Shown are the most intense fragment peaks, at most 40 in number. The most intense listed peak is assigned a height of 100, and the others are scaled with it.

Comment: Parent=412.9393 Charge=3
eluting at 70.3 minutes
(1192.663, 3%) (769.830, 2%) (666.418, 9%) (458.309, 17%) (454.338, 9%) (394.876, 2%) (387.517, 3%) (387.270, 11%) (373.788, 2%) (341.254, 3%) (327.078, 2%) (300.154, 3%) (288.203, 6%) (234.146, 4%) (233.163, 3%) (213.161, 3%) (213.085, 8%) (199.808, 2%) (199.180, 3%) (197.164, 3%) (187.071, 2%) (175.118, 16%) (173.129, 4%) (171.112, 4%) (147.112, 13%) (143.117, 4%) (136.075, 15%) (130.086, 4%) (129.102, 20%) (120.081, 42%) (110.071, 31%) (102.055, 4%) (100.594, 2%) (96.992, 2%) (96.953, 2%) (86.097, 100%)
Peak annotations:
175.118  y1
288.203  y2
387.270  y3
458.309  y4
341.254  b3
454.338  b4
666.418  b6
143.117  AV-CO internal
171.112  AV internal
213.085  PD internal
213.161  VI internal
300.154  DLA internal
86.097  imm. L/I
Best candidate: KVILPDLAVLR, probability 99%
Formula: C58H105N15O14 | Calculated monoisotopic mass: 1235.7965 Da | Precursor mass error: -0.4 ppm | Share of listed intensity explained: 53% | Backbone bonds with an ion: 7 of 10 | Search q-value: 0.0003 | Protein's organism: Homo sapiens | Order not shown by the fragments: K1-I3, P5-D6

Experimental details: Origin (species): Homo sapiens. Cells lysed in urea/thiourea/CHAPS buffer, proteins stacked in acrylamide gel, in-gel trypsin digestion; label-free LC-MS on Ultimate 3000 RSLC with 2 h gradient and Q Exactive Plus, data-dependent top10; MaxQuant LFQ. Recorded for this sample: strain: SW1710; material: cultured cells; genotype: HDAC5 overexpression (lentiviral); health: urothelial carcinoma; medium: DMEM GlutaMAX with 10% fetal calf serum. Digested with trypsin. How were the ions fragmented? By HCD.